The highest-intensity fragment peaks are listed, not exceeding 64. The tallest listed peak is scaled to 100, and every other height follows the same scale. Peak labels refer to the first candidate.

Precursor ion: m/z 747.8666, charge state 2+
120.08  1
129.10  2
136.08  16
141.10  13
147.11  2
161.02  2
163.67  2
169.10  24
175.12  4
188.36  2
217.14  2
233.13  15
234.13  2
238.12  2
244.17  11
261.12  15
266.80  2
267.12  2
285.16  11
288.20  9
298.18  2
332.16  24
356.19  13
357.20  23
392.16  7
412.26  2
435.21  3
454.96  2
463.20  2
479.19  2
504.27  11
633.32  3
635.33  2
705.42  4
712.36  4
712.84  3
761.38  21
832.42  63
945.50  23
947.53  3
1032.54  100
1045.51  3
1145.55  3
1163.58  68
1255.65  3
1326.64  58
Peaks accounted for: 175.12 = y1 +R, 288.20 = y2 +L, 504.27 = y4 +SE, 633.32 = y5 +E, 761.38 = y6 +Q, 832.42 = y7 +A, 945.50 = y8 +L, 1032.54 = y9 +S, 1163.58 = y10 +M, 1326.64 = y11 +Y, 712.36 = y12++ +P, 169.10 = b2 +AP, 332.16 = b3 +Y, 463.20 = b4 +M, 1145.55 = y10-H2O, 141.10 = a2, 233.13 = PY-CO internal, 261.12 = PY internal, 392.16 = PYM internal, 479.19 = PYMS internal, 136.08 = immonium Y
Best match: APYMSLAQESELR - 0.99
Molecular formula: C64H103N17O22S | Theoretical neutral mass: 1493.7184 Da | Mass error: +0.1 ppm | Intensity explained: 82% | Source protein: Esterase E4-like (LOC113492816, A0A7E5VDB9) | Taxon: Trichoplusia ni | Precursor neutral mass: 1493.719 Da | Order not fixed by the main ion series: S10-E11

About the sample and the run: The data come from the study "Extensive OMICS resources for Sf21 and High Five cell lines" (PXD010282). The study covers Spodoptera frugiperda and Trichoplusia ni. Sample details: strain: High Five; material: cells; extract: tryptic peptides, high pH reversed-phase prefractionated; method: MaxQuant Andromeda peak list, HCD FTMS. Proteolysis was carried out with trypsin. Peaks come from MaxQuant's processed lists, in which most multiply charged fragments are given as 1+.